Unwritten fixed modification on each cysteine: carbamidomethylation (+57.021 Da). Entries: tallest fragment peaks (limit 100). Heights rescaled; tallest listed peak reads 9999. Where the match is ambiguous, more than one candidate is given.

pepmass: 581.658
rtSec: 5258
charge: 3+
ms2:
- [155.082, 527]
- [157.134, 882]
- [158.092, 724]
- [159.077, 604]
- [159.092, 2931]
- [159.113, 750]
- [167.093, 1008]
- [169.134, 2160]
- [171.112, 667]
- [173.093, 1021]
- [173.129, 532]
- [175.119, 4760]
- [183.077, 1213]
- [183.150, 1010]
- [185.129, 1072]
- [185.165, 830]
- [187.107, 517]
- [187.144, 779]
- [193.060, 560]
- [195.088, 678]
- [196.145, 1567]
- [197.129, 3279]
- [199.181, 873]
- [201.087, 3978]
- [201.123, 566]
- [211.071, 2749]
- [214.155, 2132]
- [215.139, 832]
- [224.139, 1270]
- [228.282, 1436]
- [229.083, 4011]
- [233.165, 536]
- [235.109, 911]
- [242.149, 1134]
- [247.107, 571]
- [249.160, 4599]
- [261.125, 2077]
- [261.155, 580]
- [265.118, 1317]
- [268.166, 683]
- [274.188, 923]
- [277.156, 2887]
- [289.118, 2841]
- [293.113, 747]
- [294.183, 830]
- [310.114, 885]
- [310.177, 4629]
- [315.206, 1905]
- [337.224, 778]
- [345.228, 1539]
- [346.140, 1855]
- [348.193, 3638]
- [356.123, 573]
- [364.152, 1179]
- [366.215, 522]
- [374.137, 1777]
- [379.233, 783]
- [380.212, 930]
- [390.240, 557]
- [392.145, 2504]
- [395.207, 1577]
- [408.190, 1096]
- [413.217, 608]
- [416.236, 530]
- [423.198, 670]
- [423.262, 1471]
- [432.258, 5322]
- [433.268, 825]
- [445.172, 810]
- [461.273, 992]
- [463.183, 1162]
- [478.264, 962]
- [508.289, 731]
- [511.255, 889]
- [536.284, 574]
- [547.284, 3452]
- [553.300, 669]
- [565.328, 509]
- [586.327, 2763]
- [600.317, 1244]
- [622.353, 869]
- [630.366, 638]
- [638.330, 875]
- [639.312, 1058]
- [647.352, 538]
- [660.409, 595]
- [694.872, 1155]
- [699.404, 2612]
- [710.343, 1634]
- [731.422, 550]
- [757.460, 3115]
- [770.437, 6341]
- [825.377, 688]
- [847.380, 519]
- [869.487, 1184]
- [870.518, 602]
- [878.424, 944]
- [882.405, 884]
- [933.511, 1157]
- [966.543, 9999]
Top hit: QLILDGHPVAVVYYR
Chance of being right: 99%
Modified residues: none; Molecular formula: C82H127N21O21; Calculated monoisotopic mass: 1741.9515 Da; Share of listed intensity explained: 18%; Bond coverage: 7 of 14
What each peak is: 158.09 (y1-NH3); 175.12 (y1); 214.16 (a2); 224.14 (b2-H2O); 242.15 (b2); 337.22 (b3-H2O); 380.21 (b7-H2O++); 600.32 (y4); 622.35 (b6-H2O); 638.33 (y11++); 694.87 (y12++); 869.49 (y7); 966.54 (y8)

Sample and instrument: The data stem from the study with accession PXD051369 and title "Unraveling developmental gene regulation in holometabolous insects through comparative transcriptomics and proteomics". Material from Bombyx mori was analysed. The sample: material: whole animal; time: pupa, day 3 post-pupation; stage: pupa. The digestion used trypsin. Acquired on Orbitrap Exploris 480 with HCD.